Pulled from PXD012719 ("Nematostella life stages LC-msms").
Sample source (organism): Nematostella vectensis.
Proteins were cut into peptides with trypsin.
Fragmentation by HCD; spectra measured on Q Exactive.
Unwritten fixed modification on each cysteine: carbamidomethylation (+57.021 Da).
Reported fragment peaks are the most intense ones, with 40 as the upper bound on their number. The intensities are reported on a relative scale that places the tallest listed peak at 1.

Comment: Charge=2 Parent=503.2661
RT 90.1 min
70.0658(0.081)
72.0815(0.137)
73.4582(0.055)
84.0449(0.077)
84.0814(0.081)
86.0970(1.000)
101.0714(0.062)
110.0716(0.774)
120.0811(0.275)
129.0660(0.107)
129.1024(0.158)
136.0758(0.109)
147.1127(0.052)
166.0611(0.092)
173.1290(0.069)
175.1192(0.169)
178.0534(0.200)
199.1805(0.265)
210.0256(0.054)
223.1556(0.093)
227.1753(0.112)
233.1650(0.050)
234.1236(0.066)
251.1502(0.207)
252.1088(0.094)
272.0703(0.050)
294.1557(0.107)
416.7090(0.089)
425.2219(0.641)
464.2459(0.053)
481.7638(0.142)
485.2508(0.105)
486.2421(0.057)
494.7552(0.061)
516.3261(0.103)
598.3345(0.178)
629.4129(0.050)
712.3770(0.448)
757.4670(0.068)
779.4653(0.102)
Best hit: [Carbamyl]-LHNLFYR
Assignment confidence: probable
Other candidates: none
Modifications: carbamylation on the N-terminus
Molecular formula: C47H68N14O11
Theoretical neutral mass: 1004.5192 Da
Precursor mass error: -1.5 ppm
Species: Nematostella vectensis
Residues whose order the peaks leave open: F5-Y6
Fragment assignments:
175.1192 → y1
485.2508 → y3
598.3345 → y4
712.3770 → y5
425.2219 → y6^2
294.1557 → b2
416.7090 → y6-NH3^2
129.1024 → a1
494.7552 → p-NH3^2
252.1088 → int. HN
86.0970 → imm. L/I
110.0716 → imm. H
120.0811 → imm. F
136.0758 → imm. Y